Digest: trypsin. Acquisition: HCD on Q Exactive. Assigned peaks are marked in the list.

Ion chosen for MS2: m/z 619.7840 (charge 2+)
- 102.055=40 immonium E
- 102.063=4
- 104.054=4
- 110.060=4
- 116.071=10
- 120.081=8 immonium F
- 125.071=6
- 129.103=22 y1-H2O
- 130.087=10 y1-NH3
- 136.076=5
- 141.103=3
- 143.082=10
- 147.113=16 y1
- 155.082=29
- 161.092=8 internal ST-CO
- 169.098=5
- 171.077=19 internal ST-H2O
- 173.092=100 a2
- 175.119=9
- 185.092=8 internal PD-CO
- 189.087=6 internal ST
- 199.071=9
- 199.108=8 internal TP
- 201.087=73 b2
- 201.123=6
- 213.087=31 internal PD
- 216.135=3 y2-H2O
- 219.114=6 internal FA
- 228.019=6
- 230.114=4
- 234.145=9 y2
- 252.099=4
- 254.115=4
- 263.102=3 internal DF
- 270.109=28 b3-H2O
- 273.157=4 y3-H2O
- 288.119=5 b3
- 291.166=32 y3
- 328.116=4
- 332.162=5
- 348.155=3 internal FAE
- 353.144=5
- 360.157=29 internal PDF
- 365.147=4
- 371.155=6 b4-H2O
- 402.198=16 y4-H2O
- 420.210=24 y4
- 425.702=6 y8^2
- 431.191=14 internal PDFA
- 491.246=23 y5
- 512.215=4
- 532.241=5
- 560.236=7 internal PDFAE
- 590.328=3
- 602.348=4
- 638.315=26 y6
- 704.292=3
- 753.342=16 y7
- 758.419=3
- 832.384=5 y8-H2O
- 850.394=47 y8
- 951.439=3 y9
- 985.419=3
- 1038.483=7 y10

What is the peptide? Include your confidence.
{"AESTPDFAEGSK": "fairly confident"}

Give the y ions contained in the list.
y1, y2, y3, y4, y5, y6, y7, y8, y9 and y10.

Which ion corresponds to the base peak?
You are looking at a2 at m/z 173.092, which corresponds to the first 2 residues (AE), charge 1+, minus CO.